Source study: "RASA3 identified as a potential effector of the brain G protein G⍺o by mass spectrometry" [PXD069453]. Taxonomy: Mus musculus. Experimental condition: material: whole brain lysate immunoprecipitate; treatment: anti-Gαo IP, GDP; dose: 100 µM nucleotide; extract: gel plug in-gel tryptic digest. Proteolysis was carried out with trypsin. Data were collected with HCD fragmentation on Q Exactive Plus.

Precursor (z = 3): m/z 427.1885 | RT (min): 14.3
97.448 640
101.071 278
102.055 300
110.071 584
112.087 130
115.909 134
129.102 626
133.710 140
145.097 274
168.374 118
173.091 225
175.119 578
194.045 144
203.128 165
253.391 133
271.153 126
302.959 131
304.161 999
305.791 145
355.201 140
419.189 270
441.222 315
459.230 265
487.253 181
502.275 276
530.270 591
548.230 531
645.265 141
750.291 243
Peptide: RNTSASDEDER, probability 0.99
Calculated mass: 1278.5436 Da | Precursor error: +0.0 ppm | Backbone bonds with an ion: 7 of 10 | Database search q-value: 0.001 | Neutral mass: 1278.544 Da | Stretches of unproven order: R1-N2, T3-S4, S6-D7
Ions assigned:
ion	m/z
immonium E	102.055
immonium R-NH3	112.087
y1	175.119
b2	271.153
y2	304.161
y3	419.189
b4-H2O	441.222
b4	459.230
a5	502.275
b5	530.270
y4	548.230
y6	750.291